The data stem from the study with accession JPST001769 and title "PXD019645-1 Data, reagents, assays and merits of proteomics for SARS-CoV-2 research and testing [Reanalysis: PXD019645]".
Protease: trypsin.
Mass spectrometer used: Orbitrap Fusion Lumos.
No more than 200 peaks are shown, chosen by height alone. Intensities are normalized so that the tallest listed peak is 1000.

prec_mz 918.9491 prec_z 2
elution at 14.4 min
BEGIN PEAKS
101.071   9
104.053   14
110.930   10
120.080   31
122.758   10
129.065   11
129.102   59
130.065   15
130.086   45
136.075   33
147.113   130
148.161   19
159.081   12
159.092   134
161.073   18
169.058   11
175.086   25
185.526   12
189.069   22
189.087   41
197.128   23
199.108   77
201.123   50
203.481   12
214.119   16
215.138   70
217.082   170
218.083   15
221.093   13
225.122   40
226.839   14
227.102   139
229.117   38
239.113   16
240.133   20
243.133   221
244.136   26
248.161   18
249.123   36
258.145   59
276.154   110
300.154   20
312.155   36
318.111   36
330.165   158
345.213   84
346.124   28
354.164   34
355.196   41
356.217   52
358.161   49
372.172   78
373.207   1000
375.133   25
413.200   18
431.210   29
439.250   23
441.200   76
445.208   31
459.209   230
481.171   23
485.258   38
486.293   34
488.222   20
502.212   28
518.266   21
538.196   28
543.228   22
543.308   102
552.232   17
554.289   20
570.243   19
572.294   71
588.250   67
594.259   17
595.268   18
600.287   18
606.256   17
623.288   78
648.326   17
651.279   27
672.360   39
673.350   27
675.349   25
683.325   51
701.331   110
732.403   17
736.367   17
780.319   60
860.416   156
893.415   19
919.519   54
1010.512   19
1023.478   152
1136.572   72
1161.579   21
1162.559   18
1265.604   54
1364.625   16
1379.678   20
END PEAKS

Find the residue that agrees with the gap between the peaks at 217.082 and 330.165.
A residue mass of 113.084, that of leucine or isoleucine (L/I), matches the observed gap of 113.083.

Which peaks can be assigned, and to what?
147.113 → y1
276.154 → y2
373.207 → y3
486.293 → y4
543.308 → y5
672.360 → y6
860.416 → y8
1023.478 → y9
1136.572 → y10
1265.604 → y11
217.082 → b2
330.165 → b3
459.209 → b4
572.294 → b5
701.331 → b6
129.102 → y1-H2O
130.086 → y1-NH3
258.145 → y2-H2O
355.196 → y3-H2O
312.155 → b3-H2O
441.200 → b4-H2O
683.325 → b6-H2O
189.087 → a2
431.210 → a4
161.073 → int. GM-CO
189.069 → int. GM
199.108 → int. PE-CO
201.123 → int. DI-CO
215.138 → int. IE-CO
221.093 → int. YG
225.122 → int. IE-H2O
227.102 → int. PE
229.117 → int. DI
243.133 → int. IE
300.154 → int. EGI
318.111 → int. GME
356.217 → int. IEL
358.161 → int. DIE
375.133 → int. GMEG
481.171 → int. YGME
485.258 → int. IELE
104.053 → immonium M
136.075 → immonium Y
218.083 → b2 M+1
244.136 → int. IE M+1

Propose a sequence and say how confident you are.
TDIELEIYGMEGIPEK (99%)